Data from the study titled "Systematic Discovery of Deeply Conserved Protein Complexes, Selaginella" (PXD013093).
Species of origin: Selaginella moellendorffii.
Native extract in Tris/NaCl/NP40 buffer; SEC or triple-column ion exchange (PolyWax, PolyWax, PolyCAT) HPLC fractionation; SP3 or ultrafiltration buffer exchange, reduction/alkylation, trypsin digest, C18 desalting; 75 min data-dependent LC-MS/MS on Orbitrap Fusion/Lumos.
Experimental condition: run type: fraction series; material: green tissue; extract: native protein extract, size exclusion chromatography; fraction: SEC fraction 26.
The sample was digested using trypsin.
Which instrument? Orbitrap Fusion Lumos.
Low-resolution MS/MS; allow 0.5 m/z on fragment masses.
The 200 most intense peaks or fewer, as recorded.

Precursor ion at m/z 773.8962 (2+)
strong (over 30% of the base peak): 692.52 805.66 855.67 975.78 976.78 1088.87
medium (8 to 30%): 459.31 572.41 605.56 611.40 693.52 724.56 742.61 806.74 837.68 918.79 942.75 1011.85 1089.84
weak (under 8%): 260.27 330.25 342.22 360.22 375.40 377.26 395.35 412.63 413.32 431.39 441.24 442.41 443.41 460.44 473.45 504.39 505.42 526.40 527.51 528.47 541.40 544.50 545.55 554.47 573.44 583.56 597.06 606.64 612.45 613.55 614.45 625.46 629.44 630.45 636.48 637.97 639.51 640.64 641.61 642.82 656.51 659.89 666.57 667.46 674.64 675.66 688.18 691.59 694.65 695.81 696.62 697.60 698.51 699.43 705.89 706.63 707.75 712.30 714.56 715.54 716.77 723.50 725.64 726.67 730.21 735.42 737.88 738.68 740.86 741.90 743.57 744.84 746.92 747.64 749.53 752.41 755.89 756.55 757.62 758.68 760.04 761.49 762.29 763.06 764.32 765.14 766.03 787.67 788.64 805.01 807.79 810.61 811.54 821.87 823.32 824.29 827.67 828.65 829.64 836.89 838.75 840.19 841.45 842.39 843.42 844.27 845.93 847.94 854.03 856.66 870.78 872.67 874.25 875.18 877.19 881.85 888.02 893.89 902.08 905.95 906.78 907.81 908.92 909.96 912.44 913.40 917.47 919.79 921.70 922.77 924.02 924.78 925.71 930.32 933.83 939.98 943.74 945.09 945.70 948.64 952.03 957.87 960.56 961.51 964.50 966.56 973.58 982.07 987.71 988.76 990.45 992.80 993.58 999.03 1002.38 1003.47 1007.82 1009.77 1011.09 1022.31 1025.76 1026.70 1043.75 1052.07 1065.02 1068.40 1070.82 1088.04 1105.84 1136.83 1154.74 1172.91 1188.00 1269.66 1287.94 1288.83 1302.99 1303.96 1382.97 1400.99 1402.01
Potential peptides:
#1 EDDVIGLLSTEDIK | 0.99
Modifications: none
Chemical formula: C66H111N15O27
Theoretical neutral mass: 1545.7774 Da
Precursor mass error: +0.3 ppm
Intensity explained: 68%
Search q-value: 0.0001
Interpreted peaks:
342.22 b3-H2O
375.40 y3
431.39 a4
459.31 b4
460.44 b4 isotope
504.39 y4
505.42 y4 isotope
544.50 a5
554.47 b5-H2O
572.41 b5
573.44 b5 isotope
605.56 y5
606.64 y5 isotope
611.40 b6-H2O
612.45 b6-H2O isotope
629.44 b6
630.45 b6 isotope
674.64 y6-H2O
675.66 y6-H2O isotope
692.52 y6
693.52 y6 isotope
714.56 a7
724.56 b7-H2O
725.64 b7-H2O isotope
742.61 b7
743.57 b7 isotope
765.14 prec-H2O++
787.67 y7-H2O
788.64 y7-H2O isotope
805.66 y7
806.74 y7 isotope
827.67 a8
837.68 b8-H2O
838.75 b8-H2O isotope
855.67 b8
856.66 b8 isotope
918.79 y8
919.79 y8 isotope
924.78 b9-H2O
925.71 b9-H2O isotope
942.75 b9
943.74 b9 isotope
975.78 y9
976.78 y9 isotope
1025.76 b10-H2O
1026.70 b10-H2O isotope
1088.87 y10
1089.84 y10 isotope
1172.91 b11
1188.00 y11
1287.94 b12
1288.83 b12 isotope
1302.99 y12
1303.96 y12 isotope
1382.97 b13-H2O